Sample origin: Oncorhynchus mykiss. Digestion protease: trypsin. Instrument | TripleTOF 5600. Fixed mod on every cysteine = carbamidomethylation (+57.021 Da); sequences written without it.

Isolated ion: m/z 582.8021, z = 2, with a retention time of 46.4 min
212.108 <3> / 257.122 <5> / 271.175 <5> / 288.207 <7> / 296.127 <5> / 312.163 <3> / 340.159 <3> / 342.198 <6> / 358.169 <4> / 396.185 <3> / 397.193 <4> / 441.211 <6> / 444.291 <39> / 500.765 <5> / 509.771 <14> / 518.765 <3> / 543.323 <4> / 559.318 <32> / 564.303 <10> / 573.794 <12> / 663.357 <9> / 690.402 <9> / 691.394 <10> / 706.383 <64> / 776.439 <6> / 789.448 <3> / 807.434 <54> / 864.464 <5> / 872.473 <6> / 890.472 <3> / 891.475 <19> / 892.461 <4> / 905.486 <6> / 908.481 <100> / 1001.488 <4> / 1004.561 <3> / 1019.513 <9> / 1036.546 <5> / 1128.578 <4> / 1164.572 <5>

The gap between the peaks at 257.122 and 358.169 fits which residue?
That is a gap of 101.047, so it matches threonine (T) (residue mass 101.048).

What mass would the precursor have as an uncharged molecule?
1163.590 Da, where the mass equals 2 times (m/z − 1.00728).

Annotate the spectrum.
288.207 [y(2)+], 444.291 [y(4)+], 559.318 [y(5)+], 706.383 [y(6)+], 807.434 [y(7)+], 908.481 [y(8)+], 1036.546 [y(9)+], 518.765 [y(9)++], 257.122 [b(3)+], 358.169 [b(4)+], 271.175 [y(2)-NH3+], 890.472 [y(8)-H2O+], 1019.513 [y(9)-NH3+], 509.771 [y(9)-H2O++], 340.159 [b(4)-H2O+], 441.211 [b(5)-H2O+], 573.794 [precursor-H2O++]

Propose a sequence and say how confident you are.
GAQTTFDGVLR
Confidence: 0.99

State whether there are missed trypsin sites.
Zero.

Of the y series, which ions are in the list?
y2, y4, y5, y6, y7, y8 and y9.

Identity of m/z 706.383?
The peak at m/z 706.383 is assigned to y(6)+, which represents the last 6 residues (FDGVLR), charge 1+.

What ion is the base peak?
The peak at m/z 908.481 belongs to y(8)+, i.e. the last 8 residues (TTFDGVLR), charge 1+.